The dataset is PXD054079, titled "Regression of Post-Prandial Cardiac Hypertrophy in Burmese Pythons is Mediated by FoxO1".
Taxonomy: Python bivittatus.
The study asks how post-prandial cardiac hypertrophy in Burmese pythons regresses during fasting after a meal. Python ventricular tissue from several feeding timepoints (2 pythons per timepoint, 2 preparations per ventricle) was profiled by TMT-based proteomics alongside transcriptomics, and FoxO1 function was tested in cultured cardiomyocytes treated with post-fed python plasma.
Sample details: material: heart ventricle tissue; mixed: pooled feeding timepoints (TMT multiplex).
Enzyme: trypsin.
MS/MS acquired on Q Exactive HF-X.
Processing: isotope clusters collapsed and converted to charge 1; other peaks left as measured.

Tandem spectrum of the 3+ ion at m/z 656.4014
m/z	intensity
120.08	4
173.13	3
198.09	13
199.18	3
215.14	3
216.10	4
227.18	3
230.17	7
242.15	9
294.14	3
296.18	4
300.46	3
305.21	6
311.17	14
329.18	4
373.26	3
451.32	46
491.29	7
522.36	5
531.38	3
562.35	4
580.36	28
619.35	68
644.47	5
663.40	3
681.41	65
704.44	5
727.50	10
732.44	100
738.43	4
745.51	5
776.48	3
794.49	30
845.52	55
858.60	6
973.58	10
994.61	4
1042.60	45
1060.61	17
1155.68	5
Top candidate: [TMTpro]-WQILQSLITEK[TMTpro] (confidence 0.99)
Chemical formula: C79[13C]14H153N17[15N]4O24 | Calculated mass: 1966.1748 Da | Intensity explained: 90% | Bonds covered: 10 of 10 | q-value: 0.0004 | Protein match: Nesprin-1 isoform X2 (SYNE1, A0A9F5IQ97) | Protein positions: 6941-6951 | Taxon: Python bivittatus | Observed mass: 1966.182 Da
Identified fragments:
internal QS-H2O	198.09
internal IL-CO	199.18
internal IT	215.14
internal QS	216.10
internal IL	227.18
internal QI	242.15
intact tag	305.21
internal LQS-H2O	311.17
internal LQS	329.18
y1	451.32
b1	491.29
y2-H2O	562.35
y2	580.36
b2	619.35
y3-H2O	663.40
y3	681.41
a3	704.44
b3	732.44
y4-H2O	776.48
y4	794.49
b4	845.52
b5	973.58
y6	994.61
b6-H2O	1042.60
b6	1060.61
b7-H2O	1155.68